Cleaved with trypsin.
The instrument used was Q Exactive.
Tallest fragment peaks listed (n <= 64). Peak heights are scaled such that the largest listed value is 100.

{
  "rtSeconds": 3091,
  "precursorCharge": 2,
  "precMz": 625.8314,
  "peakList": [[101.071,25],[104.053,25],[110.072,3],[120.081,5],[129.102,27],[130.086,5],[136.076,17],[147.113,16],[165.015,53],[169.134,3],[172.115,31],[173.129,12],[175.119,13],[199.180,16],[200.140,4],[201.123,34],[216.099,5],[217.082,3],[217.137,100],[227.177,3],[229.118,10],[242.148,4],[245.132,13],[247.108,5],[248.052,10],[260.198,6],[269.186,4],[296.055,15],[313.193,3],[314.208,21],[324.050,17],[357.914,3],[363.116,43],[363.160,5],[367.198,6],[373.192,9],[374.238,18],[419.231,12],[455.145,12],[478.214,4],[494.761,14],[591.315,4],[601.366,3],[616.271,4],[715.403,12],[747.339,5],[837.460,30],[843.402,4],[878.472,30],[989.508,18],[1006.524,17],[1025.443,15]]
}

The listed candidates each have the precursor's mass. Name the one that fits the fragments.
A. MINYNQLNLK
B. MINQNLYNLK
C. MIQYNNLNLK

(C)

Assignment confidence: secure
Annotated peaks:
101.07,Q immonium
104.05,M immonium
129.10,y1-H2O
130.09,y1-NH3
136.08,Y immonium
147.11,y1
217.14,a2
245.13,b2
260.20,y2
373.19,b3
374.24,y3
601.37,y5
715.40,y6
878.47,y7
989.51,y8-NH3
1006.52,y8